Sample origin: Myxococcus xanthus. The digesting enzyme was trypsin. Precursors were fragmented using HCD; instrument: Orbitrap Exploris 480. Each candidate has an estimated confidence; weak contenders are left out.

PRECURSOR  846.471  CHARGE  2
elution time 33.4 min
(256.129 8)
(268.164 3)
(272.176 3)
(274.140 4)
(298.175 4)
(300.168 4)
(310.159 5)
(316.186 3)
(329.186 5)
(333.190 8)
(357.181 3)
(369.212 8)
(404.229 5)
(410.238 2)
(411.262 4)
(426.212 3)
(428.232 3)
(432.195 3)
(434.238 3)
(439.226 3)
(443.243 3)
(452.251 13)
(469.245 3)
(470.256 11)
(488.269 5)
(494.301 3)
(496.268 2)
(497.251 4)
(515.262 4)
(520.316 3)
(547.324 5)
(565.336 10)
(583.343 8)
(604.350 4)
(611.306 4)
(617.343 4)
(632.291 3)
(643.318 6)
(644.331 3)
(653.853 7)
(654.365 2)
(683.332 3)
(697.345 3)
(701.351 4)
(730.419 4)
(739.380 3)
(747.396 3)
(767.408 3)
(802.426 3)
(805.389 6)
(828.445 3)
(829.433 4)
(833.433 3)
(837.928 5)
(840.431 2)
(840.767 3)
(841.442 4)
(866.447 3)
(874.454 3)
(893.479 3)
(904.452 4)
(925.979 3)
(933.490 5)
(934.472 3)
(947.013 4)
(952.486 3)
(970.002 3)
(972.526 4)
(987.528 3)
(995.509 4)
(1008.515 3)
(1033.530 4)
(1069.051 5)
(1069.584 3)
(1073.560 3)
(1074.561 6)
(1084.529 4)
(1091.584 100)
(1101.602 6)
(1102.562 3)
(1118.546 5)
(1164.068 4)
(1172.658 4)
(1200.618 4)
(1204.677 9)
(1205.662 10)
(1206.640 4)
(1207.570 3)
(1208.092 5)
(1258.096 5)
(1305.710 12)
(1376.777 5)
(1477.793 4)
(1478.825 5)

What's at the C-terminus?
R (arginine).

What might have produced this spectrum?
* TLTATLPTYLNALSGR [very strong]

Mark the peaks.
617.343 [y6]; 730.419 [y7]; 893.479 [y8]; 1091.584 [y10]; 1204.677 [y11]; 1305.710 [y12]; 1477.793 [y14]; 316.186 [b3]; 488.269 [b5]; 1073.560 [y10-H2O]; 1074.561 [y10-NH3]; 298.175 [b3-H2O]; 369.212 [b4-H2O]; 470.256 [b5-H2O]; 583.343 [b6-H2O]; 256.129 [internal-TAT-H2O]; 274.140 [internal-TAT]